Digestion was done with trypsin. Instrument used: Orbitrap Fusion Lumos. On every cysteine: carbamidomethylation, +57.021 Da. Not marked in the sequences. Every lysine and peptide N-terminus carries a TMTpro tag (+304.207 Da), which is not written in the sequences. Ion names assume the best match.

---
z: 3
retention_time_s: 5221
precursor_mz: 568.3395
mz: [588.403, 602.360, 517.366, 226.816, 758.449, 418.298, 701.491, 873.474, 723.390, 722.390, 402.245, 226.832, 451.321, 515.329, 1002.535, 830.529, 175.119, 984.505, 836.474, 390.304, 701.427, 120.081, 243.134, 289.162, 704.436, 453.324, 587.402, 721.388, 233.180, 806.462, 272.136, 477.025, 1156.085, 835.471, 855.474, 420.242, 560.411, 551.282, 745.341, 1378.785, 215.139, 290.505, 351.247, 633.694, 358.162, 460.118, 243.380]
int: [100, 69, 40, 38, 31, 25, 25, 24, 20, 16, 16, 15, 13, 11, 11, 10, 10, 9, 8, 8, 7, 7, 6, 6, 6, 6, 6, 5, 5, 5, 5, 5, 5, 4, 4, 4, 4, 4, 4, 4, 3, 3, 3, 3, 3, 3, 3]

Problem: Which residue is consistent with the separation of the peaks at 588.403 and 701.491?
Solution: They sit 113.088 apart, and that matches leucine or isoleucine (L/I) (residue mass 113.084).

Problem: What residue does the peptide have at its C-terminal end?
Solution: Arginine, written R.

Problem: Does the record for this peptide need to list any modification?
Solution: No modification to report.

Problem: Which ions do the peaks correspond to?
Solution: 175.119: y1 | 215.139: internal LE-CO | 243.134: internal LE | 272.136: y2-NH3 | 289.162: y2 | 358.162: internal LED | 390.304: a1 | 402.245: y3 | 418.298: b1 | 515.329: y4 | 517.366: b2 | 560.411: a3 | 588.403: b3 | 602.360: y5 | 701.427: y6 | 701.491: b4 | 758.449: y7 | 830.529: b5 | 855.474: y8-H2O | 873.474: y8 | 984.505: y9-H2O

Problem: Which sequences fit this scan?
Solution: LVALEDGVSLLNR (confidence 0.99)